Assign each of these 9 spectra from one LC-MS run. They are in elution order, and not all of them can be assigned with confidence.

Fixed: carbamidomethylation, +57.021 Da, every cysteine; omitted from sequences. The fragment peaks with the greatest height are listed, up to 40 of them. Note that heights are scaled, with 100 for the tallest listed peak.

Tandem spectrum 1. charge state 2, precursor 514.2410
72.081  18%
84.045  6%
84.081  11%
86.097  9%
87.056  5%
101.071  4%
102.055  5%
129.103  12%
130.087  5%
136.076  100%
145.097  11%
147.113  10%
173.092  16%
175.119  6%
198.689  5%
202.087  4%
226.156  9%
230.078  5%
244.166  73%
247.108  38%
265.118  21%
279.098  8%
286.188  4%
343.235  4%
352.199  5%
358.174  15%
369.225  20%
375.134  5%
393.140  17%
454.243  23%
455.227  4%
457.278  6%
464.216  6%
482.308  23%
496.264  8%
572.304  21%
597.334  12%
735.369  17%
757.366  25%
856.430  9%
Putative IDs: {"EYYDNVPK": "confident"}
PTMs: none
Calculated mass: 1026.4658 Da
Explained intensity: 58%
Precursor neutral mass: 1026.467 Da
Residues whose order the peaks leave open: E1-Y2
Annotation: {"immonium V": 72.081, "immonium E-H2O": 84.045, "immonium K-NH3": 84.081, "immonium N": 87.056, "a1": 102.055, "y1-H2O": 129.103, "y1-NH3": 130.087, "immonium Y": 136.076, "y1": 147.113, "y2-H2O": 226.156, "internal-DN": 230.078, "y2": 244.166, "a2": 265.118, "internal-YD": 279.098, "y3": 343.235, "internal-YDN": 393.140, "y4": 457.278, "y5": 572.304, "y6": 735.369}
Probably mixed in: TAVCDIPPR (2+), giving b2 173.092, y1 175.119, y3 369.225, y4 482.308, y5 597.334, y6 757.366, y7 856.430

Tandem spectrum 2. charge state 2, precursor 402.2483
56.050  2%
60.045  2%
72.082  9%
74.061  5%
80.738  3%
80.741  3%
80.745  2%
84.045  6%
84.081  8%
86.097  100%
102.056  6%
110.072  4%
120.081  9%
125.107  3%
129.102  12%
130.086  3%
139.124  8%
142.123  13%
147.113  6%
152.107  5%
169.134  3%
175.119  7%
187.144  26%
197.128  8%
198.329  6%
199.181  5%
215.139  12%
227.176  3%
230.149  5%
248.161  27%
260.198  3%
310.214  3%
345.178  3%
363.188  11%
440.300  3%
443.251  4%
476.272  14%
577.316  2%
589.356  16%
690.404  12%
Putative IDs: {"LTIIDTK": "leaning", "LTLLDTK": "doubtful"}
Precursor neutral mass: 802.482 Da
Annotation, assuming the first: {"immonium T": 74.061, "immonium K-NH3": 84.081, "immonium L/I": 86.097, "y1-H2O": 129.102, "y1-NH3": 130.086, "y1": 147.113, "a2": 187.144, "b2-H2O": 197.128, "internal-II-CO": 199.181, "b2": 215.139, "internal-II": 227.176, "y2-H2O": 230.149, "y2": 248.161, "b3-H2O": 310.214, "y3-H2O": 345.178, "y3": 363.188, "internal-TIID": 443.251, "y4": 476.272, "y5": 589.356, "y6": 690.404}

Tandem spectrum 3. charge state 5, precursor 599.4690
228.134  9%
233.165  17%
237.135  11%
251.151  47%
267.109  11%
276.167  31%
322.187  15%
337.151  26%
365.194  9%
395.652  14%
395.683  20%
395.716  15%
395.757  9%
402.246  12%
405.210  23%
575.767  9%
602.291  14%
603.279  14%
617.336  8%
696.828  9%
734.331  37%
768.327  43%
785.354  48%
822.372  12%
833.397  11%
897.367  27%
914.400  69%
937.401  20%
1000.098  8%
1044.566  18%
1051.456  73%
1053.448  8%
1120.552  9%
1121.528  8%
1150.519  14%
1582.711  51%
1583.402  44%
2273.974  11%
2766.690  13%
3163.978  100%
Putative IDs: {"IHNSSNDEM(ox)NLGSWELVHEADGHETR": "fairly confident"}
PTMs: oxidation on M9
Calculated mass: 2992.3006 Da
Explained intensity: 46%
Precursor neutral mass: 2992.309 Da
Residues whose order the peaks leave open: I1-H2, S4-D7, M9-W14, E15-L16, A20-H23, T25-R26
Annotation: {"internal-NL": 228.134, "internal-VH": 237.135, "b2": 251.151, "internal-HE": 267.109, "y2": 276.167, "b3": 365.194, "y3": 405.210, "y10(2+)": 575.767, "y12(2+)": 696.828, "b7": 768.327, "y7": 785.354, "b8": 897.367, "y8": 914.400, "y9": 1051.456, "y10": 1150.519}

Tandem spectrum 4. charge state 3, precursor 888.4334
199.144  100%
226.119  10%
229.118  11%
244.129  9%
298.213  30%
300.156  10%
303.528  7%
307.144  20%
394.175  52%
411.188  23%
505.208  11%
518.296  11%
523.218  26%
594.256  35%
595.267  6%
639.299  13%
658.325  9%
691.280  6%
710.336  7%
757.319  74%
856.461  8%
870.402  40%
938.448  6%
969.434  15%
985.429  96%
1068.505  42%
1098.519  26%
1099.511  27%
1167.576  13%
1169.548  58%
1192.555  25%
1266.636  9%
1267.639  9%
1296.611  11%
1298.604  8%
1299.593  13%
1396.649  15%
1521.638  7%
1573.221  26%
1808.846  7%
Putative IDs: {"VVVMDKPSPPTDVEAIDIYAESCK": "confident"}
PTMs: only the fixed ones
Calculated mass: 2662.2870 Da
Explained intensity: 72%
Precursor neutral mass: 2662.278 Da
Residues whose order the peaks leave open: M4-S8, P9-D12, C23-K24
Annotation: {"b2": 199.144, "internal-VE": 229.118, "internal-DK": 244.129, "b3": 298.213, "internal-VEA": 300.156, "y2": 307.144, "y3": 394.175, "internal-PPTD": 411.188, "y4-H2O": 505.208, "y4": 523.218, "y5": 594.256, "internal-PPTDVE": 639.299, "y6": 757.319, "b8": 856.461, "y7": 870.402, "y8": 985.429, "y9": 1098.519, "y10": 1169.548, "b12": 1266.636, "b12 isotope": 1267.639, "y11": 1298.604}

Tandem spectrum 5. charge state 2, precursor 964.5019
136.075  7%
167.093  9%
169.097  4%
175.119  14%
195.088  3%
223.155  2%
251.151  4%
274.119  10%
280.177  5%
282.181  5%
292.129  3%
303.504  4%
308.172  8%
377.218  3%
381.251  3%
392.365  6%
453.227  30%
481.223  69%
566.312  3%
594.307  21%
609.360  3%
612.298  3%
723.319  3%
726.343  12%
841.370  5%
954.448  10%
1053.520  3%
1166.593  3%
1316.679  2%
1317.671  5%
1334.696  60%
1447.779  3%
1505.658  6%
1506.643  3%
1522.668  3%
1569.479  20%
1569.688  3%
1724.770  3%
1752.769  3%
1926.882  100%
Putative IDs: {"(ac)-MIGHLPAIVIDNGTGYSK": "fairly confident"}
PTMs: acetylation on the N-terminus
Calculated mass: 1926.9873 Da
Explained intensity: 59%
Precursor neutral mass: 1926.989 Da
Residues whose order the peaks leave open: M1-H4, P6-I8, G13-K18
Annotation: {"immonium Y": 136.075, "internal-GH-CO": 167.093, "internal-PA": 169.097, "internal-GH": 195.088, "internal-HL-CO": 223.155, "internal-HL": 251.151, "internal-LPA": 282.181, "internal-IGH": 308.172, "internal-PAIV": 381.251, "a4": 453.227, "b4": 481.223, "a5": 566.312, "b5": 594.307, "internal-PAIVID": 609.360, "y6": 612.298, "y7": 726.343, "y8": 841.370, "y9": 954.448, "y10": 1053.520, "y13-NH3": 1317.671, "y13": 1334.696, "y14": 1447.779}

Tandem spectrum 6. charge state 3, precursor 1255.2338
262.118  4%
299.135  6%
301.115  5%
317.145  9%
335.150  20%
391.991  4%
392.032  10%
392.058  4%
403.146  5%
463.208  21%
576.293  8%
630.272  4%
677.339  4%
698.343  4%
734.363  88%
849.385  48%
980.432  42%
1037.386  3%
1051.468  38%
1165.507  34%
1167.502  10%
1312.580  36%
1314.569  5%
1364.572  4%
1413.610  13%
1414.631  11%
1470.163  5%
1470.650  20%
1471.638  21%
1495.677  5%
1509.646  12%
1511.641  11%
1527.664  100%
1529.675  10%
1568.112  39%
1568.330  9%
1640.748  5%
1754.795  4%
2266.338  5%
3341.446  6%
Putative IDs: {"TTNFYNGPDEELLITDGENLGGTFNAMDGTLQCR": "fairly confident"}
PTMs: only the fixed ones
Calculated mass: 3762.6778 Da
Explained intensity: 76%
Precursor neutral mass: 3762.680 Da
Residues whose order the peaks leave open: T1-N3, F4-E18, C33-R34
Annotation: {"internal-NF": 262.118, "b3-H2O": 299.135, "internal-GEN": 301.115, "b3": 317.145, "y2": 335.150, "internal-TDGE": 403.146, "y3": 463.208, "y4": 576.293, "y5": 677.339, "y6": 734.363, "y7": 849.385, "y8": 980.432, "y9": 1051.468, "y10": 1165.507, "y11": 1312.580, "b12-NH3": 1364.572, "y12": 1413.610, "y13": 1470.650, "y14-H2O": 1509.646, "y14": 1527.664, "y15": 1640.748, "y16": 1754.795}

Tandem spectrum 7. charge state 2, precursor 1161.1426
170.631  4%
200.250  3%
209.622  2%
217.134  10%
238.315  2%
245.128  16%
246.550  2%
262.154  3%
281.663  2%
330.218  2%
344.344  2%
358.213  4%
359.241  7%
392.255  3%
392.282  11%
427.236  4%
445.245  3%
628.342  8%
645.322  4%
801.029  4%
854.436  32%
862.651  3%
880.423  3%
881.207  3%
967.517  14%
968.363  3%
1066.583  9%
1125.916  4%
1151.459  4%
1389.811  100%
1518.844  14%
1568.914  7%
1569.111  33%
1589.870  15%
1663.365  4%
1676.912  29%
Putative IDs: {"SSLPFISAEPLIVLPEGPDAIR": "fairly confident"}
PTMs: none
Calculated mass: 2320.2678 Da
Explained intensity: 71%
Precursor neutral mass: 2320.271 Da
Residues whose order the peaks leave open: S1-I6, P10-I12, P15-E16, G17-D19, A20-R22
Annotation: {"internal-PF-CO": 217.134, "internal-PF": 245.128, "internal-LPF": 358.213, "y3": 359.241, "internal-SLPF": 445.245, "y6": 628.342, "internal-PFISAE": 645.322, "y8": 854.436, "y9": 967.517, "y10": 1066.583, "y13": 1389.811, "y14": 1518.844, "y15": 1589.870, "y16": 1676.912}

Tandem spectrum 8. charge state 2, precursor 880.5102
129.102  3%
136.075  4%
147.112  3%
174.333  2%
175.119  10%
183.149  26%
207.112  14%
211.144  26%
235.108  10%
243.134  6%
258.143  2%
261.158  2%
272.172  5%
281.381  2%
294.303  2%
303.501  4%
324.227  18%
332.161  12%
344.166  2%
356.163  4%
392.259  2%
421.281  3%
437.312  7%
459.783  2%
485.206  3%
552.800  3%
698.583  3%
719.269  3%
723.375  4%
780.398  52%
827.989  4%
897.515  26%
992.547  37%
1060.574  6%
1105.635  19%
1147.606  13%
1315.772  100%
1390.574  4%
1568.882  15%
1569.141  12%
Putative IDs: {"SFPLPLLLVGGGGYTIR": "confident"}
PTMs: none
Calculated mass: 1759.0032 Da
Explained intensity: 73%
Precursor neutral mass: 1759.006 Da
Residues whose order the peaks leave open: S1-F2, P5-L6, L8-V9, G11-I16
Annotation: {"immonium Y": 136.075, "y1": 175.119, "internal-PL-CO": 183.149, "a2": 207.112, "internal-PL": 211.144, "b2": 235.108, "internal-LPL": 324.227, "b3": 332.161, "internal-PLPL": 421.281, "internal-LPLL": 437.312, "y7": 723.375, "y8": 780.398, "y16-H2O(2+)": 827.989, "y10": 992.547, "y11": 1105.635, "y13": 1315.772}

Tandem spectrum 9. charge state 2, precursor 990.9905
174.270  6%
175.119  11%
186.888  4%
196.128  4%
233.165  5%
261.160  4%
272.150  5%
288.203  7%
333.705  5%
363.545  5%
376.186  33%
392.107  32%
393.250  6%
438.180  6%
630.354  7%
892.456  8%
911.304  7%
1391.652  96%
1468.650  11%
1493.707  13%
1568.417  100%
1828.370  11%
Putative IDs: {"LFDITPECIFDDVLQR": "fairly confident"}
PTMs: only the fixed ones
Calculated mass: 1979.9663 Da
Explained intensity: 42%
Precursor neutral mass: 1979.966 Da
Residues whose order the peaks leave open: L1-F2, I4-T5, P6-I9, F10-D11, D12-Q15
Annotation: {"y1": 175.119, "a2": 233.165, "b2": 261.160, "b3": 376.186, "y5": 630.354, "y7": 892.456, "y11": 1391.652}

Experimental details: organism=Schistosoma mansoni. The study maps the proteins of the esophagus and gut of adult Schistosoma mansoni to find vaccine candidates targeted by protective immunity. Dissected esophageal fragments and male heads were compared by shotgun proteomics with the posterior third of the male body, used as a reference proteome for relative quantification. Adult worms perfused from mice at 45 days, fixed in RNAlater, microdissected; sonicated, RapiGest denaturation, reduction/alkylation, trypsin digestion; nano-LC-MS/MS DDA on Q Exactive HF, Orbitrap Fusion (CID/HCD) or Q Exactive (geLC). Sample conditions: material: esophageal fragment; time: adult, 45 days after mouse infection. Protease used: trypsin.